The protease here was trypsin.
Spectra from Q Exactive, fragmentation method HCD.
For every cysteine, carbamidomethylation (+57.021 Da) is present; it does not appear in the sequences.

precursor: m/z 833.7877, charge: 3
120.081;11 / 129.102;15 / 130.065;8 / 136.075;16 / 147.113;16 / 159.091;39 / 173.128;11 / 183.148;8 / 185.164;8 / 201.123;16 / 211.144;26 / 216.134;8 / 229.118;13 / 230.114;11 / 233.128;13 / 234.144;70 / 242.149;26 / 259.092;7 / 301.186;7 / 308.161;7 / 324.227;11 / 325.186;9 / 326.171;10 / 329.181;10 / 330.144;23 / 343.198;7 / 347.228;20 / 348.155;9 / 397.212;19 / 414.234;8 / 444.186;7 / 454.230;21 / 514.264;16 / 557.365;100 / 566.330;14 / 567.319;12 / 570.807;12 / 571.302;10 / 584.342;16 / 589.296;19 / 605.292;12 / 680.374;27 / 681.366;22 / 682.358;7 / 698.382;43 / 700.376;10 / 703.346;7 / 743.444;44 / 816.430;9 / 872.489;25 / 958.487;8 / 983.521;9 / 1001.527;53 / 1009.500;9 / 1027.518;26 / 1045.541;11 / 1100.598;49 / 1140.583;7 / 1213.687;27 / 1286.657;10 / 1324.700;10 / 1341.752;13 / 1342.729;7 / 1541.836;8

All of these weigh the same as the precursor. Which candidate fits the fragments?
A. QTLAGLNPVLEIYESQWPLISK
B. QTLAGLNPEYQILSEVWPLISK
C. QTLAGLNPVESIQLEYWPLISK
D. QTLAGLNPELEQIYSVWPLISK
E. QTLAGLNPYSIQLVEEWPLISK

E: QTLAGLNPYSIQLVEEWPLISK.

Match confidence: 0.99
Ions assigned:
y1-H2O: 129.102
immonium Y: 136.075
y1: 147.113
immonium W: 159.091
internal SI-CO: 173.128
internal PL-CO: 183.148
internal SI: 201.123
internal PL: 211.144
y2-H2O: 216.134
internal VE: 229.118
b2: 230.114
y2: 234.144
internal IQ: 242.149
internal EE: 259.092
internal PLI: 324.227
b3-H2O: 325.186
b3-NH3: 326.171
internal SIQ: 329.181
internal PYS-H2O: 330.144
b3: 343.198
y3: 347.228
internal PYS: 348.155
b4-NH3: 397.212
b4: 414.234
b5-NH3: 454.230
y5: 557.365
b6-H2O: 566.330
b6-NH3: 567.319
b6: 584.342
internal PYSIQ: 589.296
b7-H2O: 680.374
b7: 698.382
y6: 743.444
y7: 872.489
b9: 958.487
y8-H2O: 983.521
y8: 1001.527
b10-H2O: 1027.518
b10: 1045.541
y9: 1100.598
y10: 1213.687
b12: 1286.657
y11-NH3: 1324.700
y11: 1341.752
y13: 1541.836